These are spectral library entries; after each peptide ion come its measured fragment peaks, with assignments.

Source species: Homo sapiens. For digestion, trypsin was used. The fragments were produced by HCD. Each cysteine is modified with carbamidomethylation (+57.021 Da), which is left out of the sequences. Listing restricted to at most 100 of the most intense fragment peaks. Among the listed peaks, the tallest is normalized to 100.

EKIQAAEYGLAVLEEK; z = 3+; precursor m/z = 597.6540
101.071 6 immonium Q
102.055 18 a1
110.071 14
120.080 79
128.106 16
129.102 24 y1-H2O
136.075 81 immonium Y
137.116 8
143.081 4
143.117 23
147.112 6 y1
157.097 3
157.133 5
159.091 3
171.112 13
173.128 35
178.152 10
183.112 15
183.147 5
185.127 14
200.138 3
201.084 3
201.122 28
211.142 3
213.159 3
214.118 3
215.138 3
219.148 26
221.092 3
221.127 16
233.164 5
240.133 9 b2-H2O
242.115 10
242.149 11 int GLA
243.133 7
247.143 10
249.122 11
258.143 15 b2
276.154 24 y2
284.195 3 int LAV
286.173 7
330.180 40
341.218 3 int GLAV
348.189 11
353.218 3 b3-H2O
361.185 5
385.242 8
386.203 10
387.184 13 y3-H2O
405.197 14 y3
413.238 3 int AVLE
419.262 3
447.254 5
481.274 3 b4-H2O
486.287 21
495.296 5
499.288 5 b4
518.280 46 y4
538.790 5
552.306 7 b5-H2O
556.289 5
581.287 3
617.347 49 y5
623.343 8 b6-H2O
633.357 26
641.353 5 b6
688.383 83 y6
699.402 3
709.419 7
712.380 16
730.375 5
743.406 3
746.392 5
747.398 100
752.390 11 b7-H2O
757.390 5
758.364 6
760.398 8
761.362 3
762.381 8
762.896 8
770.402 19 b7
771.395 9
801.470 17 y7
811.448 27
846.465 55
858.490 42 y8
933.466 3 b8
936.533 5
972.477 10 b9-H2O
973.465 6 b9-NH3
974.454 3
990.485 28 b9
993.533 64
995.558 9
1021.556 14 y9
1094.586 18
1095.575 9
1103.566 5 b10
1174.600 5 b11
Estimated confidence: 0.99

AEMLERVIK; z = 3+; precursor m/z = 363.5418
110.060 9
127.087 3
128.071 6
129.102 33 y1-H2O
130.086 49 y1-NH3
138.055 8
147.113 46 y1
155.081 60
156.065 4
167.081 18
167.094 1
172.115 24
172.129 1
173.092 100 a2
184.061 4
185.092 16
195.076 1
201.087 44 b2
211.156 1
215.084 4
215.138 1 int LE-CO
217.137 60 int ML-CO
219.132 1
228.182 2 int RV-CO
233.095 12 int EM-CO
235.658 3
242.186 3 y2-H2O
243.079 4 int EM-H2O
243.134 4 int LE
245.132 9 int ML
251.114 1
256.176 1 int RV
258.186 3 y4^2+
260.196 10 y2
261.090 5 int EM
265.642 1
269.123 5
277.176 1
286.151 7 int ER
292.199 5
301.178 7
313.701 3 y5-H2O^2+
315.176 4
322.708 6 y5^2+
341.266 3
348.163 1
350.182 1
351.862 2
356.163 3
357.222 5
357.720 12
359.263 2 y3
368.191 1
369.260 3 int RVI
379.249 25 y6^2+
381.222 1 int LER-H2O
382.208 3
385.219 4 int ERV
387.272 8
399.234 12 int LER
444.770 36 y7^2+
470.308 12
481.273 1
498.299 15
500.284 14 y8-H2O^2+
509.291 8 y8^2+
513.251 1
515.367 21 y4
516.309 17
530.275 30 int MLER
583.391 11
601.348 12
609.371 3
611.388 14
626.398 16 y5-H2O
627.390 14
628.377 5
629.344 22
629.402 12
641.306 20
644.408 63 y5
659.319 4
712.379 6
714.433 24
730.382 2
739.484 7 y6-H2O
740.355 10
740.473 8
741.373 4
741.486 2
742.427 29
757.492 63 y6
758.383 3
760.439 6
767.476 4
825.461 10
843.477 3
853.459 8
871.475 6
872.465 1
Estimated confidence: 0.99

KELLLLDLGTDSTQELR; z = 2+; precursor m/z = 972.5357
119.008 5
119.101 5
129.103 7
175.742 7
197.165 16
240.135 14 b2-H2O
257.707 9
371.230 21 b3
484.311 19 b4
509.991 38
597.399 32 b5
710.486 38 b6
733.381 14 y6
794.846 15
825.509 17 b7
939.601 15
949.470 13 y8
964.039 20 precursor-NH3^2+
1006.470 100 y9
1119.567 84 y10
1234.598 92 y11
1235.583 39
1347.682 65 y12
1348.703 20
1460.760 54 y13
1573.872 20 y14
Estimated confidence: 0.99